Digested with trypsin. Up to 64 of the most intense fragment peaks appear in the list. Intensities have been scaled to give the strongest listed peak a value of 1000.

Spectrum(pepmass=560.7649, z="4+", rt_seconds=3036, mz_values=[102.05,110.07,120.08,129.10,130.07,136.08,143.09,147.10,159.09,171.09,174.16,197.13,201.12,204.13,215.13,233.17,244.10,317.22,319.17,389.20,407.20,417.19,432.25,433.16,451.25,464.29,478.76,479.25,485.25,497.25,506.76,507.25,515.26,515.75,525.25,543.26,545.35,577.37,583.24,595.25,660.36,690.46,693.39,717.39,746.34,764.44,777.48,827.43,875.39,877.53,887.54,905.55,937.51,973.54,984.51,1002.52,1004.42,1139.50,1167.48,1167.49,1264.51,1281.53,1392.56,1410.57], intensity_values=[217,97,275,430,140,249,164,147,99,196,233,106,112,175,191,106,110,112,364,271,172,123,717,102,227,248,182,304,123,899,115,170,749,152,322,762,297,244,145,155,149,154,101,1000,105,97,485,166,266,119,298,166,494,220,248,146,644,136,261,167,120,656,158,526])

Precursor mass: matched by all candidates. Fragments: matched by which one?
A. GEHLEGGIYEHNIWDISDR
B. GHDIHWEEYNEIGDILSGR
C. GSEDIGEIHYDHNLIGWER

B: GHDIHWEEYNEIGDILSGR. How many b and y ions does each candidate match? 0 for A, 11 for B and 0 for C.

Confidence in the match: 99%
Fragment matches:
319.17  y3
432.25  y4
545.35  y5
660.36  y6
717.39  y7
746.34  b6
875.39  b7
1004.42  b8
1167.49  b9
1281.53  b10
1410.57  b11
1264.51  b10-NH3
1392.56  b11-H2O
1139.50  a9
102.05  imm E
110.07  imm H
136.08  imm Y
159.09  imm W